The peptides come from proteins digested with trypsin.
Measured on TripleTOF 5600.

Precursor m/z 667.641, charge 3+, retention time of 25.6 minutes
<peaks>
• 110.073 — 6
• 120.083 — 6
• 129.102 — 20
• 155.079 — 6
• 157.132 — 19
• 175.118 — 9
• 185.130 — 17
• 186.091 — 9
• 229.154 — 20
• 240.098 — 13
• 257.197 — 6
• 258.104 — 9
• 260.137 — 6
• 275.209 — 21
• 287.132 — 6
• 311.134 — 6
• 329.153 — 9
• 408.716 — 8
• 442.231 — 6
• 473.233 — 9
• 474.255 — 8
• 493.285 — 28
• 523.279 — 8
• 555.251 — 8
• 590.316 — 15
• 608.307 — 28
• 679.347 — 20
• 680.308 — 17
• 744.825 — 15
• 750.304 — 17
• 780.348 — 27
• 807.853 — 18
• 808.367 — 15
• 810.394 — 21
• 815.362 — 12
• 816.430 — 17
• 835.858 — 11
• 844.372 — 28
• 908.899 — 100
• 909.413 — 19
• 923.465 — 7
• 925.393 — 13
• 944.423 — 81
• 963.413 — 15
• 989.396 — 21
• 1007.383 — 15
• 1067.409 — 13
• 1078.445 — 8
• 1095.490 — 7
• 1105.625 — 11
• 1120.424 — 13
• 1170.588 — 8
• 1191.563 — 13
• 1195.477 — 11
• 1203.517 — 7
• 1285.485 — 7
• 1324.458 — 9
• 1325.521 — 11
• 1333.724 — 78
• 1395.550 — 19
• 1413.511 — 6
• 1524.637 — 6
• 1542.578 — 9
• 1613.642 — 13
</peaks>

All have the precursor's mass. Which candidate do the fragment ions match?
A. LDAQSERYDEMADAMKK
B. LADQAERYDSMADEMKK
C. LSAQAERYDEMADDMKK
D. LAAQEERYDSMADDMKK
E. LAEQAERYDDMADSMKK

LAEQAERYDDMADSMKK, candidate E.

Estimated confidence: high
Peak assignments:
mz,ion
908.899,y15^2+
944.423,y16^2+
493.285,y4
608.307,y5
844.372,y14^2+
780.348,y13^2+
810.394,y7
275.209,y2
129.102,y1-H2O
679.347,y6
157.132,a2
185.130,b2
680.308,y11^2+
744.825,y12^2+
835.858,y14-NH3^2+
1203.517,y10
442.231,b4
257.197,y2-H2O